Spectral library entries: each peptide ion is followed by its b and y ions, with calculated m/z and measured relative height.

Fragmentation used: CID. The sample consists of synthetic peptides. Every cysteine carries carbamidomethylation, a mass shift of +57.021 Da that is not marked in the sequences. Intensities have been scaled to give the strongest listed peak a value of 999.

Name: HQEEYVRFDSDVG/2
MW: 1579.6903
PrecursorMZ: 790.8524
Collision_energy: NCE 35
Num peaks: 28
266.1248 90 b2
377.1667 70 y4
395.1674 30 b3
398.1852 20 y7++
447.7194 30 y8++
524.2100 70 b4
529.2511 30 y9++
545.2593 20 b8++
593.7724 30 y10++
602.7727 360 b9++
639.2620 60 y6
646.2888 60 b10++
658.2937 60 y11++
687.2733 80 b5
703.8022 999 b11++
722.3230 100 y12++
753.3364 609 b12++
795.3632 40 y7
894.4316 110 y8
942.4428 70 b7
1057.4949 150 y9
1089.5112 20 b8
1186.5375 160 y10
1204.5382 60 b9
1291.5702 40 b10
1315.5801 480 y11
1406.5972 60 b11
1443.6387 130 y12

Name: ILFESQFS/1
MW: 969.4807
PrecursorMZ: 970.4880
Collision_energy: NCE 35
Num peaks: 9
374.2438 20 b3
381.1768 30 y3
468.2089 30 y4
503.2864 90 b4
590.3184 50 b5
597.2515 60 y5
718.3770 589 b6
744.3199 180 y6
865.4454 999 b7

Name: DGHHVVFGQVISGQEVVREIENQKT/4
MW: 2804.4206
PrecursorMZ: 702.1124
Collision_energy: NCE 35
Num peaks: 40
323.1588 10 b6++
396.6930 30 b7++
425.2037 30 b8++
489.2330 400 b9++
490.2620 50 y4
530.9268 10 b15+++
538.7672 470 b10++
539.6128 310 y14+++
546.2419 30 b5
577.3075 80 y15+++
595.3093 210 b11++
596.9724 30 b17+++
608.3383 20 y10++
610.3303 20 y16+++
619.3046 20 y5
638.8253 160 b12++
645.3104 90 b6
649.0062 20 b18+++
653.0165 30 y17+++
667.3360 10 b13++
672.0236 10 y18+++
672.8595 30 y11++
721.0464 40 y19+++
736.8888 30 y12++
765.3995 340 y13++
792.3787 40 b7
795.8866 20 b15++
808.9156 769 y14++
810.7435 20 b22+++
849.4002 30 b8
853.4297 10 b23+++
865.4576 999 y15++
896.1281 20 b24+++
914.9918 270 y16++
977.4588 80 b9
979.0211 60 y17++
1007.5318 40 y18++
1037.5269 20 b19++
1076.5272 50 b10
1081.0660 30 y19++

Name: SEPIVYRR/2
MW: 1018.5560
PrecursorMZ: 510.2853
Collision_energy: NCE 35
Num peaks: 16
175.1190 268 y1
217.0819 18 b2
297.1795 71 y4++
314.1347 54 b3
331.2201 36 y2
353.7216 36 y5++
402.2480 999 y6++
423.2294 18 b7++
427.2187 54 b4
494.2834 285 y3
526.2871 18 b5
593.3518 107 y4
689.3505 71 b6
706.4359 54 y5
803.4886 54 y6
845.4516 232 b7